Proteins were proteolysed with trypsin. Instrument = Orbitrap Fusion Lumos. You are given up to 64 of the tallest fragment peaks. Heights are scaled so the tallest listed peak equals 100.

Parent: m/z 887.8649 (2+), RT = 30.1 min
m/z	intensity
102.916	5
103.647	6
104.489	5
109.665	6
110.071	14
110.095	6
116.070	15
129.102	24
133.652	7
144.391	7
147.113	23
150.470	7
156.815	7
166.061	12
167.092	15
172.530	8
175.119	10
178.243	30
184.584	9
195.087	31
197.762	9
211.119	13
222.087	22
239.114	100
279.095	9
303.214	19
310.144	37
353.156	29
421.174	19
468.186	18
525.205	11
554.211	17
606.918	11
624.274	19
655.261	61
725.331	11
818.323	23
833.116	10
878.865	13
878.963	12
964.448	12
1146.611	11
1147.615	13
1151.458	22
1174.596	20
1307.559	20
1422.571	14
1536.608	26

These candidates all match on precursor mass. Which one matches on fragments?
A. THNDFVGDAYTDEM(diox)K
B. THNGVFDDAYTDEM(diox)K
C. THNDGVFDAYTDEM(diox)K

THNDGVFDAYTDEM(diox)K, listed as C. Ion types: b and y; matched: 11 for A, 9 for B and 14 for C.

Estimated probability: 90%
Peak identities:
| m/z | ion |
|---|---|
| 147.113 | y1 |
| 310.144 | y2 |
| 554.211 | y4 |
| 655.261 | y5 |
| 818.323 | y6 |
| 1151.458 | y9 |
| 1307.559 | y11 |
| 1422.571 | y12 |
| 1536.608 | y13 |
| 239.114 | b2 |
| 353.156 | b3 |
| 468.186 | b4 |
| 525.205 | b5 |
| 624.274 | b6 |
| 129.102 | y1-H2O |
| 421.174 | y3-H2O |
| 211.119 | a2 |
| 878.865 | p-H2O(2+) |
| 110.071 | Imm-H |